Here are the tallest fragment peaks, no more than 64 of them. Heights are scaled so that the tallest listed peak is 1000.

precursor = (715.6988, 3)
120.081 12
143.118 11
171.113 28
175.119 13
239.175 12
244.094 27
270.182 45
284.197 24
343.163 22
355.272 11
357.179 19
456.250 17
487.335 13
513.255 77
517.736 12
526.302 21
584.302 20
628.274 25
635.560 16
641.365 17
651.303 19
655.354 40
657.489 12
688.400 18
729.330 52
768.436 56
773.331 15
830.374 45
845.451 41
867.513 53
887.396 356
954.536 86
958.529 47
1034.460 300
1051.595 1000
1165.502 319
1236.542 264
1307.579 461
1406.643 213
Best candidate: VALLDQVVAAMFGTTDNHSR
Confidence: 0.99
Lower-ranked matches: nothing close
PTMs: none; Calculated mass: 2144.0684 Da; Mass error: +2.9 ppm; Explained intensity: 61%; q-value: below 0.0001; Stretches of unproven order: V1-A2, L4-V7, N17-S19
Labelled peaks:
120.081 12 <immonium F>
143.118 11 <a2>
171.113 28 <b2>
175.119 13 <y1>
239.175 12 <none>
244.094 27 <int DQ>
270.182 45 <int VVA>
284.197 24 <b3>
343.163 22 <int DQV>
355.272 11 <none>
357.179 19 <int LDQ>
456.250 17 <none>
487.335 13 <none>
513.255 77 <y4>
517.736 12 <y9^2+>
526.302 21 <none>
584.302 20 <none>
628.274 25 <y5>
635.560 16 <none>
641.365 17 <none>
651.303 19 <none>
655.354 40 <none>
657.489 12 <none>
688.400 18 <none>
729.330 52 <y6>
768.436 56 <none>
773.331 15 <none>
830.374 45 <y7>
845.451 41 <none>
867.513 53 <none>
887.396 356 <y8>
954.536 86 <none>
958.529 47 <none>
1034.460 300 <y9>
1051.595 1000 <none>
1165.502 319 <y10>
1236.542 264 <y11>
1307.579 461 <y12>
1406.643 213 <y13>

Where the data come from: The study's record names Homo sapiens and Toxoplasma gondii RH. Protein digestion was performed with trypsin. MS instrument: Q Exactive HF.